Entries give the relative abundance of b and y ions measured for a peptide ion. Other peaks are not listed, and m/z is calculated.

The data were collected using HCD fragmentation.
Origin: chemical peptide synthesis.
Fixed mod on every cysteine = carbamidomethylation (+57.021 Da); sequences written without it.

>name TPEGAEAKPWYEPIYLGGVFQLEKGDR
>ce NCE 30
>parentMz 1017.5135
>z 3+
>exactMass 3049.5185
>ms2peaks
[175.12, 221] <y1>
[199.11, 93] <b2>
[347.17, 165] <y3>
[475.26, 166] <y4>
[496.76, 179] <y8²⁺>
[546.30, 106] <y9²⁺>
[574.81, 160] <y10²⁺>
[585.25, 139] <b6>
[603.32, 269] <y11²⁺>
[604.30, 174] <y5>
[659.86, 184] <y12²⁺>
[680.31, 52] <b12²⁺>
[717.39, 157] <y6>
[728.84, 120] <b13²⁺>
[741.39, 369] <y13²⁺>
[845.45, 212] <y7>
[846.46, 620] <y15²⁺>
[866.91, 70] <b15²⁺>
[992.51, 530] <y17²⁺>
[992.52, 530] <y8>
[1091.58, 88] <y9>
[1134.08, 236] <y19²⁺>
[1148.61, 264] <y10>
[1205.63, 999] <y11>
[1233.64, 110] <y21²⁺>
[1298.17, 160] <y22²⁺>
[1318.71, 330] <y12>
[1359.62, 204] <b12>
[1362.20, 86] <y24²⁺>
[1481.77, 311] <y13>
[1691.91, 237] <y15>

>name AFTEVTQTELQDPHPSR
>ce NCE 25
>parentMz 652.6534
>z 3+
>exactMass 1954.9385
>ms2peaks
[175.12, 41] <y1>
[219.11, 391] <b2>
[248.63, 10] <y4²⁺>
[262.15, 23] <y2>
[297.16, 330] <y5²⁺>
[320.16, 160] <b3>
[354.67, 40] <y6²⁺>
[359.20, 293] <y3>
[418.70, 42] <y7²⁺>
[449.20, 160] <b4>
[475.25, 102] <y8²⁺>
[496.26, 23] <y4>
[539.77, 88] <y9²⁺>
[548.27, 122] <b5>
[590.29, 318] <y10²⁺>
[593.32, 582] <y5>
[649.32, 35] <b6>
[654.32, 259] <y11²⁺>
[704.84, 999] <y12²⁺>
[708.34, 130] <y6>
[754.38, 515] <y13²⁺>
[777.38, 20] <b7>
[818.90, 312] <y14²⁺>
[836.40, 132] <y7>
[869.42, 769] <y15²⁺>
[878.43, 17] <b8>
[942.96, 19] <y16²⁺>
[949.48, 72] <y8>
[1078.53, 68] <y9>
[1179.58, 88] <y10>
[1307.63, 11] <y11>
[1408.68, 16] <y12>

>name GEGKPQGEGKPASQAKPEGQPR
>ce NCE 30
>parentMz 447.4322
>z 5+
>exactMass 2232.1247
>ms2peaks
[175.12, 96] <y1>
[187.07, 309] <b2>
[272.17, 177] <y2>
[342.18, 329] <y6²⁺>
[422.56, 490] <y12³⁺>
[457.25, 158] <y4>
[484.26, 81] <y14³⁺>
[546.28, 142] <y16³⁺>
[549.29, 223] <y10²⁺>
[584.81, 87] <y11²⁺>
[586.29, 143] <y5>
[588.97, 118] <y17³⁺>
[597.30, 214] <b6>
[621.32, 907] <y18³⁺>
[633.33, 776] <y12²⁺>
[683.35, 999] <y6>
[725.89, 60] <y14²⁺>
[811.44, 72] <y7>
[818.92, 263] <y16²⁺>

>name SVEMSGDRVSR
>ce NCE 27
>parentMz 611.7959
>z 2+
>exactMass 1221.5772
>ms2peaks
[175.12, 473] <y1>
[187.11, 495] <b2>
[262.15, 105] <y2>
[316.15, 401] <b3>
[361.22, 99] <y3>
[388.70, 85] <y7²⁺>
[447.19, 86] <b4>
[454.22, 999] <y8²⁺>
[517.32, 726] <y4>
[518.75, 216] <y9²⁺>
[534.22, 81] <b5>
[568.28, 65] <y10²⁺>
[706.27, 213] <b7>
[776.40, 80] <y7>
[862.37, 131] <b8>
[907.44, 52] <y8>
[961.44, 99] <b9>
[1036.48, 79] <y9>
[1048.47, 292] <b10>

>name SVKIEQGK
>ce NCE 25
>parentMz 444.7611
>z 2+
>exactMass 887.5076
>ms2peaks
[147.11, 53] <y1>
[187.11, 238] <b2>
[204.13, 74] <y2>
[315.20, 36] <b3>
[332.19, 87] <y3>
[343.20, 151] <b6²⁺>
[351.71, 999] <y6²⁺>
[401.25, 99] <y7²⁺>
[428.29, 94] <b4>
[461.24, 181] <y4>
[557.33, 41] <b5>
[574.32, 436] <y5>
[685.39, 47] <b6>
[702.41, 563] <y6>
[742.41, 17] <b7>
[801.48, 4] <y7>

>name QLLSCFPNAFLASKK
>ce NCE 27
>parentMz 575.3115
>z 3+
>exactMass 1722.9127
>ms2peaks
[147.11, 131] <y1>
[242.15, 109] <b2>
[273.68, 9] <y5²⁺>
[275.21, 15] <y2>
[347.22, 54] <y6²⁺>
[355.23, 47] <b3>
[362.24, 42] <y3>
[382.74, 19] <y7²⁺>
[433.28, 101] <y4>
[488.28, 375] <y9²⁺>
[546.36, 162] <y5>
[561.82, 257] <y10²⁺>
[602.30, 29] <b5>
[641.83, 375] <y11²⁺>
[685.35, 820] <y12²⁺>
[693.43, 135] <y6>
[741.89, 481] <y13²⁺>
[749.37, 999] <b6>
[764.47, 95] <y7>
[798.43, 72] <y14²⁺>
[878.51, 97] <y8>
[975.56, 339] <y9>
[1122.63, 49] <y10>

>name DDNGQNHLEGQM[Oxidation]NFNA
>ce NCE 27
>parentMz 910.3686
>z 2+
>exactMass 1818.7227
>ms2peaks
[204.10, 389] <y2>
[231.06, 79] <b2>
[345.10, 66] <b3>
[351.17, 196] <y3>
[402.13, 143] <b4>
[465.21, 59] <y4>
[604.75, 132] <b11²⁺>
[612.24, 103] <y5>
[678.27, 387] <b12²⁺>
[735.29, 297] <b13²⁺>
[781.29, 267] <b7>
[808.82, 952] <b14²⁺>
[894.37, 345] <b8>
[1023.41, 999] <b9>
[1080.43, 188] <b10>
[1208.49, 512] <b11>
[1355.53, 180] <b12>
[1469.57, 112] <b13>

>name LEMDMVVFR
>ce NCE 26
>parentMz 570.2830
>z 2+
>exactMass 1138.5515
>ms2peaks
[175.12, 31] <y1>
[243.13, 582] <b2>
[322.19, 59] <y2>
[374.17, 24] <b3>
[421.26, 146] <y3>
[449.22, 36] <y7²⁺>
[489.20, 35] <b4>
[513.74, 6] <y8²⁺>
[520.32, 140] <y4>
[620.24, 18] <b5>
[651.36, 168] <y5>
[719.31, 6] <b6>
[766.39, 316] <y6>
[818.38, 6] <b7>
[897.43, 999] <y7>
[1026.47, 164] <y8>

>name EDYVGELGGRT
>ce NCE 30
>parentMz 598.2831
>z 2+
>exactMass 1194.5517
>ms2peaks
[120.07, 3] <y1>
[245.08, 264] <b2>
[252.15, 10] <y5²⁺>
[276.17, 33] <y2>
[333.19, 29] <y3>
[390.21, 228] <y4>
[394.72, 5] <y8²⁺>
[408.14, 194] <b3>
[503.29, 248] <y5>
[507.21, 12] <b4>
[564.23, 7] <b5>
[632.34, 108] <y6>
[689.36, 999] <y7>
[693.27, 7] <b6>
[788.43, 255] <y8>
[806.36, 4] <b7>
[951.49, 75] <y9>
[1066.52, 14] <y10>